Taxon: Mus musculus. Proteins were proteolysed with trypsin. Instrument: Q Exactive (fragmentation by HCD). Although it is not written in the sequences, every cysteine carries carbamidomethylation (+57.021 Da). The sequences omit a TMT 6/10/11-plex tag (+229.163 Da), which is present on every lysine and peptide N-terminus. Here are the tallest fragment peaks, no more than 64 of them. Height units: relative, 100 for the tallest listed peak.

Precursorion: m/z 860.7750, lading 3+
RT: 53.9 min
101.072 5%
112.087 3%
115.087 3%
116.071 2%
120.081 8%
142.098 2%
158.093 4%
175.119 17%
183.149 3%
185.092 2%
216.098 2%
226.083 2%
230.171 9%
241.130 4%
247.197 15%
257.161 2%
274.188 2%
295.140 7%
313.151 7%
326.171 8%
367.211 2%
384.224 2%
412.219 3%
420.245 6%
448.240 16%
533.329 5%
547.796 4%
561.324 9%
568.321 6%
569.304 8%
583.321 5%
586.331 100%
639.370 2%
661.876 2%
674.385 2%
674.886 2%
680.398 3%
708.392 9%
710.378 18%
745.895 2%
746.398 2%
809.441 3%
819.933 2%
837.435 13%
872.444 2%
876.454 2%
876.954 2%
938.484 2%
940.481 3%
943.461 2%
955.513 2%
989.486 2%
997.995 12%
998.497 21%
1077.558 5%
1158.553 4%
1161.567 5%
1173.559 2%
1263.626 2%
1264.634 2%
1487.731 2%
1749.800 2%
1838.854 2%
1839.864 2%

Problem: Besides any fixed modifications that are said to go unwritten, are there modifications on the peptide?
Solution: Yes. Present: dioxidation on W1.

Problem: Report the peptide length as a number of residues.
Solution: It contains 19 residues.

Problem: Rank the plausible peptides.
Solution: W(+31.99)LFETRPLDAFNQDPSQVR (probable, 90%)

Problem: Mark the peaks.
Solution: 101.072 -> imm Q, 112.087 -> imm R-NH3, 120.081 -> imm F, 158.093 -> y1-NH3, 175.119 -> y1, 185.092 -> int. PS, 216.098 -> int. SQ, 230.171 -> cleaved tag, 257.161 -> y2-NH3, 274.188 -> y2, 295.140 -> int. PSQ-H2O, 313.151 -> int. PSQ, 326.171 -> int. PLD, 412.219 -> int. PSQV, 420.245 -> a1, 448.240 -> b1, 533.329 -> a2, 547.796 -> b6 2+, 561.324 -> b2, 568.321 -> y5-H2O, 569.304 -> y5-NH3, 586.331 -> y5, 680.398 -> a3, 708.392 -> b3, 710.378 -> b9 2+, 745.895 -> b10 2+, 746.398 -> b10 2+ 13C, 809.441 -> a4, 837.435 -> b4, 872.444 -> y15 2+, 876.454 -> b12 2+, 876.954 -> b12 2+ 13C, 938.484 -> b5, 940.481 -> b13 2+, 943.461 -> y8, 989.486 -> b14-NH3 2+, 997.995 -> b14 2+, 998.497 -> b14 2+ 13C, 1077.558 -> b6-NH3, 1161.567 -> y10

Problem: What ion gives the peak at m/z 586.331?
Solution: That's y5 at m/z 586.331, in other words the last 5 residues (PSQVR), charge 1+.

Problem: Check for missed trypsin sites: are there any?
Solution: No missed sites.

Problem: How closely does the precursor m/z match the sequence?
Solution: Using the theoretical m/z of 860.7730, one obtains an error of +2.3 ppm.